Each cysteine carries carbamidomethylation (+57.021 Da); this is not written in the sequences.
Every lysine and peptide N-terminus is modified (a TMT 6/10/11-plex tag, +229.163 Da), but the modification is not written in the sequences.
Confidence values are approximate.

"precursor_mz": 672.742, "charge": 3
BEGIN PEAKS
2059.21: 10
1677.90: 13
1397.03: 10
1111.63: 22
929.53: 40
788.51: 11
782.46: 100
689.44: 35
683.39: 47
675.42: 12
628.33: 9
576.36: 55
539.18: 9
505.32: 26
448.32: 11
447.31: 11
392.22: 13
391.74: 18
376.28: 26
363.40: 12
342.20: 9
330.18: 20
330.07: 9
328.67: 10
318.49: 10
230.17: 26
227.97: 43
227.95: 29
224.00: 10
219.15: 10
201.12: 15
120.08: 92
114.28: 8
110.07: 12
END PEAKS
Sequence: LPENVFVTVVIAEK [near certain]
Elemental formula: C89[13C]8H160N18[15N]2O25
Calculated mass: 2015.2073 Da
Explained intensity: 62%
Bond coverage: 8 of 13
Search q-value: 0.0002
Taxon: Drosophila melanogaster
Stretches of unproven order: L1-N4, V7-V9
Peak labels:
y1	376.28
y2	505.32
y3	576.36
y4	689.44
y5	788.51
b4	683.39
b5	782.46
b6	929.53
b8-18	1111.63
VT internal	201.12
Imm-F	120.08
cleaved tag	230.17

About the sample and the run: The sample was sourced from Drosophila melanogaster. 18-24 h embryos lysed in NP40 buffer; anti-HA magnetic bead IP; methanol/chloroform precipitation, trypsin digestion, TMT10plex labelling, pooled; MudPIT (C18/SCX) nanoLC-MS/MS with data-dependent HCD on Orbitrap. Conditions of this sample: material: embryos; time: 18-24 h after egg laying; extract: anti-HA immunoprecipitation; mixed conditions: BRWD3-HA IP and Oregon-R control IP, 3 replicates each. Proteolysis was carried out with trypsin. Instrument and fragmentation method: Orbitrap Fusion, HCD.